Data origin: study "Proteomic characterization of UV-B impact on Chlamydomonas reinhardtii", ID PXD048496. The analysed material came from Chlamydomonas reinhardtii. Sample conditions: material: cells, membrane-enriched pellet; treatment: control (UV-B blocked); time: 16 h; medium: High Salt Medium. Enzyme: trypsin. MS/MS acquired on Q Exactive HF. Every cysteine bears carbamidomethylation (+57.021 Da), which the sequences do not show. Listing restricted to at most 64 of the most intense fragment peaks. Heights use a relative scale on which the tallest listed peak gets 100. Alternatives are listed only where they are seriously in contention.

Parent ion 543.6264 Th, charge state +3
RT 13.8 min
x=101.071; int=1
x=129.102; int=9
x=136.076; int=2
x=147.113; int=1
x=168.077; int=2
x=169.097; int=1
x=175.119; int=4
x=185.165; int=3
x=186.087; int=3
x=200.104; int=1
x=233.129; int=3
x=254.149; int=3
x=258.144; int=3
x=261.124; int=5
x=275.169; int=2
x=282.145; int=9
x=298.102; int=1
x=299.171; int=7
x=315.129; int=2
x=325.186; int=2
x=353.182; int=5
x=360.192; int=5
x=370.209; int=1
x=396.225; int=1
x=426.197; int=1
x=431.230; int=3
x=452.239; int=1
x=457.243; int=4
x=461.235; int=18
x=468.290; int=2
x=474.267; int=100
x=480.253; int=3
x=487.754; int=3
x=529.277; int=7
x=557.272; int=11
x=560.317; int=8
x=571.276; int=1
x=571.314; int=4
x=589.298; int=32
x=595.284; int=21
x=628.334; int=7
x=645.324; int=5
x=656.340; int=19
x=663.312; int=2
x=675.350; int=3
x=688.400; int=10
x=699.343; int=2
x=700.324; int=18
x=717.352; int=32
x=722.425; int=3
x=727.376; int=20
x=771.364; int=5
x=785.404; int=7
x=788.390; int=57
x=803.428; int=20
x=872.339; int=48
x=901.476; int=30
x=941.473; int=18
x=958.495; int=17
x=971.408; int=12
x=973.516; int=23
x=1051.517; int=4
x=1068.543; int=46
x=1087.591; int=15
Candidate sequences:
* [Gln->pyro-Glu]-QGKPYVAVDVKGEQK: 99%
PTMs: cyclisation to pyroglutamate on the N-terminus | Error: +0.2 ppm | Intensity explained: 22% | Bond coverage: 8 of 14 | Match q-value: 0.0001 | Residues the ladder does not order: Q1-Y5, V10-K11, G12-E13
Fragment assignments: 727.38 [b7+]; 803.43 [y7+]; 656.34 [b6+]; 461.24 [y4+]; 941.47 [b9+]; 557.27 [b5+]; 688.40 [y6+]; 129.10 [y1-H2O+]; 529.28 [a5+]; 360.19 [int. PYV]; 645.32 [int. PYVAVD]; 571.31 [y5-H2O+]; 431.23 [int. PYVA]; 258.14 [y2-NH3+]; 275.17 [y2+]; 136.08 [imm(Y)]; 315.13 [int. GEQ]; 147.11 [y1+]; 101.07 [imm(Q)]